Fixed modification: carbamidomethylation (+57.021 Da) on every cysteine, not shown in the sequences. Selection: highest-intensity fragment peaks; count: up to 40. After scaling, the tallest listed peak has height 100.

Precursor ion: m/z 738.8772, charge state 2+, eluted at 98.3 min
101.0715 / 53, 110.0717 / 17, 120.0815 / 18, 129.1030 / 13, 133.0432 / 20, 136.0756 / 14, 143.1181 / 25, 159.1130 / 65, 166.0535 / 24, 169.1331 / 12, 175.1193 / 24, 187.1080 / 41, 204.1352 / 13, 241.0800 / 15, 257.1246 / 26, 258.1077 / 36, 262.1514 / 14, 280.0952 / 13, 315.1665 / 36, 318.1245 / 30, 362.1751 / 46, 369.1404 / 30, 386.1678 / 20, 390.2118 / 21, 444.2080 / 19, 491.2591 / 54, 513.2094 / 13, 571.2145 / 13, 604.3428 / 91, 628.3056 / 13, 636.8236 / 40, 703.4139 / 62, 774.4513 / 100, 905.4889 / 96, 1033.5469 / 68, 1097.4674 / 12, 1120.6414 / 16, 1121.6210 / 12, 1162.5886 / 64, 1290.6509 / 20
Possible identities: {"SVQEQMAVLTQSR": "firm, 99%"}
PTMs: none
Formula: C60H105N19O22S
Bond coverage: 11 of 12
Neutral mass: 1475.740 Da
Peak identities:
m/z 101.07: Q immonium
m/z 159.11: a2
m/z 175.12: y1
m/z 187.11: b2
m/z 258.11: QE internal
m/z 262.15: y2
m/z 315.17: b3
m/z 386.17: QEQ internal
m/z 390.21: y3
m/z 444.21: b4
m/z 491.26: y4
m/z 604.34: y5
m/z 636.82: y11-H2O++
m/z 703.41: y6
m/z 774.45: y7
m/z 905.49: y8
m/z 1033.55: y9
m/z 1162.59: y10
m/z 1290.65: y11

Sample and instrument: The sample: organism: Gallus gallus; fraction: high-pH fraction 7. The protease here was trypsin. Spectra were acquired by HCD fragmentation; the instrument was Q Exactive.